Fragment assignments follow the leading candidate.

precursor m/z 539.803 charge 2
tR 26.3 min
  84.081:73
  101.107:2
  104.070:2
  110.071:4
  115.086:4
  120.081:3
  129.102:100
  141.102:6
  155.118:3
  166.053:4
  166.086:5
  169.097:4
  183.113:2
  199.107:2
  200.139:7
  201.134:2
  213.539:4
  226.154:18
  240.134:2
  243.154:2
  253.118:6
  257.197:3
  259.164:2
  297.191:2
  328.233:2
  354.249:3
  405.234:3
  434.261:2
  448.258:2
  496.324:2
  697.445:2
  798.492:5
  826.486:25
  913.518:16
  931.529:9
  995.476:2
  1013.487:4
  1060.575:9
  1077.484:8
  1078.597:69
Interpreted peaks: 166.086 [y1]; 253.118 [y2]; 200.139 [b2]; 697.445 [b6]; 826.486 [b7]; 913.518 [b8]; 183.113 [b2-17]; 405.234 [b7-17(2+)]; 448.258 [b8-18(2+)]; 101.107 [a1]; 798.492 [a7]; 1078.597 [p]; 84.081 [imm K-17]; 120.081 [imm F]
Proposed peptide: KARKNVESF (prob. 0.98)
Modified residues: none
Calculated monoisotopic mass: 1077.5931 Da
Intensity explained: 52%
Backbone bonds with an ion: 4 of 8
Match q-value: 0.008
Protein's organism: Homo sapiens
Neutral mass: 1077.591 Da
Stretches of unproven order: K1-A2, R3-V6

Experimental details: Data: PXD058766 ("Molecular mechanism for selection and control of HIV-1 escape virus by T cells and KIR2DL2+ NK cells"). Organisms in this study: Homo sapiens and Human immunodeficiency virus 1. Sample conditions: strain: CD4.221-C*12:02; material: B lymphoblastoid cells; treatment: HIV-1 NL4-3 infection; genotype: virus wild type; time: 3 days post infection; extract: HLA class I peptides (W6/32 immunoprecipitation); fraction: odd fraction pool. Which protease was used? None; the peptides were measured undigested. Mass spectrometer used: Q Exactive HF.